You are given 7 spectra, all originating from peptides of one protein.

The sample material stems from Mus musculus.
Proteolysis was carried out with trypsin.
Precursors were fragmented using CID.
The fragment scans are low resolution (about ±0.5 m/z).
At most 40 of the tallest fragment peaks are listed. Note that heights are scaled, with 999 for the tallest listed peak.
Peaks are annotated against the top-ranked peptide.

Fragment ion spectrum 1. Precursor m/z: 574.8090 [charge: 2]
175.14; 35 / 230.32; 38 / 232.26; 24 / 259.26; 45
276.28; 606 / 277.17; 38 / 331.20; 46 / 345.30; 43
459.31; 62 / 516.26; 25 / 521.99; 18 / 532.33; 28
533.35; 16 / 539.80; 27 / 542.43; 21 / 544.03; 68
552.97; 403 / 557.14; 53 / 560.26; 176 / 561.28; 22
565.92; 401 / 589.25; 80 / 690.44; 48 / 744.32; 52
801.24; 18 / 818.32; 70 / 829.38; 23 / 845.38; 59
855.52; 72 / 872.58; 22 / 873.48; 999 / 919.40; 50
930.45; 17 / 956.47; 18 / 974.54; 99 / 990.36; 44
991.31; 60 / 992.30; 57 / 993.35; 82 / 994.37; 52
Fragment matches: 873.48: b6+, 276.28: y2+, 565.92: precursor-H2O++, 560.26: b3+, 974.54: b7+, 589.25: y5+, 855.52: b6-H2O+, 818.32: y7+, 459.31: b2+, 845.38: a6+, 744.32: b5+, 690.44: y6+, 331.20: b1+, 259.26: y2-NH3+, 175.14: y1+, 532.33: a3+, 561.28: b3+ M+1, 542.43: b3-H2O+, 956.47: b7-H2O+
Sequence: [TMT6plex]-TQTPSETR - confident

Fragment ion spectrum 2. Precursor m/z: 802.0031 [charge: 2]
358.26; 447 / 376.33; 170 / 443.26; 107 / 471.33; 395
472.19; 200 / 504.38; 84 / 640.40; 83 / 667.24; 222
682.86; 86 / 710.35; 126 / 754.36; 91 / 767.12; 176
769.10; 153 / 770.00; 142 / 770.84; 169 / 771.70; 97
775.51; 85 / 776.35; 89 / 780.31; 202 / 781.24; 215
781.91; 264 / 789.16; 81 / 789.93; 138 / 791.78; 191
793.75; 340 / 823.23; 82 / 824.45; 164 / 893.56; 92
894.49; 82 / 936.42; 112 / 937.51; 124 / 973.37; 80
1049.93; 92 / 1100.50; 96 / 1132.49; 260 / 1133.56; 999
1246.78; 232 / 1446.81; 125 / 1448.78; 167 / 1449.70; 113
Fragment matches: 358.26: b1+, 471.33: b2+, 793.75: precursor-NH3++, 1132.49: y8+, 667.24: y3+, 780.31: y4+, 376.33: y1+, 710.35: b5+, 936.42: b7+, 443.26: a2+, 893.56: y5+, 504.38: y2+, 823.23: b6+
Sequence: [TMT6plex]-QLPAAILYQK[TMT6plex] - confident

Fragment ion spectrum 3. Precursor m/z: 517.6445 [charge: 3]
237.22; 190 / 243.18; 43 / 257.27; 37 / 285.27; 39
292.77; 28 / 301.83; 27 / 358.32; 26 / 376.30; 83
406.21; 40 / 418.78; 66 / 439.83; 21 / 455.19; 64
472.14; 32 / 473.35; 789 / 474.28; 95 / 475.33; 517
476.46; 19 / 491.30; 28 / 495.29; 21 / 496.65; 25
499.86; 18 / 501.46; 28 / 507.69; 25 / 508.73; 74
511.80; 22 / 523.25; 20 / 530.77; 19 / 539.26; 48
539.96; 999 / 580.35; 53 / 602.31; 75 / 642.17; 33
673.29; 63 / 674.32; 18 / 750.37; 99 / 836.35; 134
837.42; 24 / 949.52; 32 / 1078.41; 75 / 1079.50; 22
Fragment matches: 539.96: b7++, 473.35: y2+, 475.33: b6++, 237.22: y2++, 836.35: b5+, 474.28: y2+ M+1, 376.30: y1+, 1078.41: b7+, 602.31: y3+, 418.78: b5++, 455.19: y2-H2O+, 673.29: b4+, 949.52: b6+, 301.83: y3++, 837.42: b5+ M+1, 511.80: precursor-H2O+++, 1079.50: b7+ M+1, 439.83: y5++, 674.32: b4+ M+1
Sequence: [TMT6plex]-QTTLYLEPK[TMT6plex] - confident

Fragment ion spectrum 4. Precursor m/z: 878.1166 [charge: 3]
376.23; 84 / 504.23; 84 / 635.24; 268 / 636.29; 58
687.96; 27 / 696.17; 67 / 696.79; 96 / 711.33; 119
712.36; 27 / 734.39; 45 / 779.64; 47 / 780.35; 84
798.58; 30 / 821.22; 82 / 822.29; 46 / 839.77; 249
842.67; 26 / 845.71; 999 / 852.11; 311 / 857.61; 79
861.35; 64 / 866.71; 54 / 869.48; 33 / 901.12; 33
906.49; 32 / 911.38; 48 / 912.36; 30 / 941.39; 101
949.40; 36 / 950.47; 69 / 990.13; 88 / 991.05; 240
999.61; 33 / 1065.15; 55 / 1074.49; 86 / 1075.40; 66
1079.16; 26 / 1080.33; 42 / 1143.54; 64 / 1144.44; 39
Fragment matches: 845.71: precursor-H3PO4+++, 635.24: y3+, 711.33: b5+, 941.39: b15-H2O++ or b15-NH3++, 696.79: y10++, 1074.49: b8+, 504.23: y2+, 780.35: b6-H2O+, 376.23: y1+, 821.22: y5+, 1075.40: b8+ M+1, 861.35: y12++, 1143.54: b9-H3PO4+, 636.29: y3+ M+1, 911.38: b7+, 779.64: y11++, 822.29: y5+ M+1, 734.39: y4+, 1144.44: b9-H3PO4+ M+1, 949.40: y6+, 999.61: b16++, 906.49: b14++, 712.36: b5+ M+1
Sequence: [TMT6plex]-LPTAVSLYS[Phospho]PTDEQSVMQK[TMT6plex] - fairly confident

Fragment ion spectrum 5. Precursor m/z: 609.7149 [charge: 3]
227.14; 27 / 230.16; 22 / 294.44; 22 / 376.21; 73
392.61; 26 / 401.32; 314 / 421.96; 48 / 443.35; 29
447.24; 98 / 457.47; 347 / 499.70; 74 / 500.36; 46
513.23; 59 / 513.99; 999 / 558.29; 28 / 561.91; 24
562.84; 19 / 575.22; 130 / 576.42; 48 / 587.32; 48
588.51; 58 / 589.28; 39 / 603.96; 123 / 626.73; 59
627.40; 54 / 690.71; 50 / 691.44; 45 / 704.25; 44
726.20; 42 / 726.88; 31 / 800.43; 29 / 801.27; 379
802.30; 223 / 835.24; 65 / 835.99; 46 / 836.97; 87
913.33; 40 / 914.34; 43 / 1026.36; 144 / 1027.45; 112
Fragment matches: 513.99: b6++, 801.27: y5+, 457.47: b5++ or y6++, 401.32: y5++, 802.30: y5+ M+1, 575.22: y3+, 603.96: precursor-H2O+++, 447.24: y2+, 376.21: y1+, 626.73: b8++, 690.71: b9++, 587.32: b1+, 704.25: y4+, 914.34: y6+, 913.33: b5+, 558.29: y3-NH3+
Sequence: [TMT6plex]-K[TMT6plex]PSAALPEQAK[TMT6plex] - confident

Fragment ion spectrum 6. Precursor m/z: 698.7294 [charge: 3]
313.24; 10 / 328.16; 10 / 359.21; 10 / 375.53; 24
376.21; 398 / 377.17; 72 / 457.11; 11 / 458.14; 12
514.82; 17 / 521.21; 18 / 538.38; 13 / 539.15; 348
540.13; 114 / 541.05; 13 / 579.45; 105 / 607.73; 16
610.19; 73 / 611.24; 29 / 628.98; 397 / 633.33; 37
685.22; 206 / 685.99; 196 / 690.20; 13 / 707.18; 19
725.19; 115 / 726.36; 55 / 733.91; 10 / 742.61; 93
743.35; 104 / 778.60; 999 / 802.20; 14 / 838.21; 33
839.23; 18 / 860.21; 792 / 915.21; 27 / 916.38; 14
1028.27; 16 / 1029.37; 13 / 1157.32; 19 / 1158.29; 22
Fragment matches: 778.60: b13++, 860.21: b14++, 376.21: y1+, 628.98: b10++, 539.15: y2+, 685.22: b11++, 725.19: y4+, 540.13: y2+ M+1, 579.45: b9++, 743.35: b12++, 610.19: y3+, 377.17: y1+ M+1, 726.36: y4+ M+1, 838.21: y5+, 611.24: y3+ M+1, 915.21: b7+, 839.23: y5+ M+1, 916.38: b7+ M+1
Sequence: [TMT6plex]-ETGDGIILEVLDAYK[TMT6plex] - confident

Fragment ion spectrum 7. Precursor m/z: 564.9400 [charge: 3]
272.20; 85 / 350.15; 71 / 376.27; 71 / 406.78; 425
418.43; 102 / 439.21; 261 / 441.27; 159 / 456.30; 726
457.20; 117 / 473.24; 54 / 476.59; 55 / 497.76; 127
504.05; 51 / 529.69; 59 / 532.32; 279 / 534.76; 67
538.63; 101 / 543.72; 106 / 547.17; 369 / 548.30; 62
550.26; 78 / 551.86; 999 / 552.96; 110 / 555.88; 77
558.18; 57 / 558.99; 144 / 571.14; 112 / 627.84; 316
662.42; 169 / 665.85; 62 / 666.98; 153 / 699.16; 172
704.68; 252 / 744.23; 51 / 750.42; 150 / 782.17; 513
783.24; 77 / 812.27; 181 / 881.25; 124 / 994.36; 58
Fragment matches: 551.86: y4+, 456.30: b6++, 782.17: y6+, 406.78: b5++, 627.84: b9++, 532.32: precursor-H3PO4+++, 439.21: y3+, 812.27: b5+, 699.16: b4+, 662.42: b10-H3PO4++, 441.27: y7++, 666.98: y5+, 558.99: precursor-H2O+++, 497.76: y8++, 881.25: y7+, 571.14: b8++, 552.96: y4+ M+1, 272.20: y2+, 994.36: y8+, 473.24: b2+
Sequence: [TMT6plex]-ENPELVDDLS[Phospho]PR - confident

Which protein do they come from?
Protein piccolo (Pclo, Q9QYX7).